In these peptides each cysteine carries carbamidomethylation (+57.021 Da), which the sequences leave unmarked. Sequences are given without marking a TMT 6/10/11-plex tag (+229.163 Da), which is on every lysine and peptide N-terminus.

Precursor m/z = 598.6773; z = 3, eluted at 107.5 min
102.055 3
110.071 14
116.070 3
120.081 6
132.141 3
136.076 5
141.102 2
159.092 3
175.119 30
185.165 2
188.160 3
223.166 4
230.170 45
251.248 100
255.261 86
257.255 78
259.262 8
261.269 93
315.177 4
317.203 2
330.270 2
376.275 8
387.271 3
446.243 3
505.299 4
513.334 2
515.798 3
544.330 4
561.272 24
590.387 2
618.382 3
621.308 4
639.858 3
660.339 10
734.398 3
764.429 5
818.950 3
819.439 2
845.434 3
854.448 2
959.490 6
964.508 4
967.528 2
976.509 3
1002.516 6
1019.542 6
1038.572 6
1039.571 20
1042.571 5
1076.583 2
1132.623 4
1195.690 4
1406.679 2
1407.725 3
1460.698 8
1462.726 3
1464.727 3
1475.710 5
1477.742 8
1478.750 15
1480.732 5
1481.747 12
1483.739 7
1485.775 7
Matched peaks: [(175.12, "y1"), (387.27, "y3"), (764.43, "y6"), (964.51, "y8"), (515.80, "b5^2"), (639.86, "b7^2"), (102.06, "Imm-E"), (120.08, "Imm-F"), (230.17, "intact tag")]
Sequence: NKEAEFTELVR, probability 0.90
Formula: C74[13C]8H134N18[15N]2O24; Theoretical neutral mass: 1793.0089 Da; Precursor mass error: +0.7 ppm; Backbone bonds with an ion: 5 of 10; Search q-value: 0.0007; Measured neutral mass: 1793.010 Da

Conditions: Species: Mytilus galloprovincialis. Cleavage enzyme: trypsin. Instrument for these spectra: LTQ Orbitrap Elite.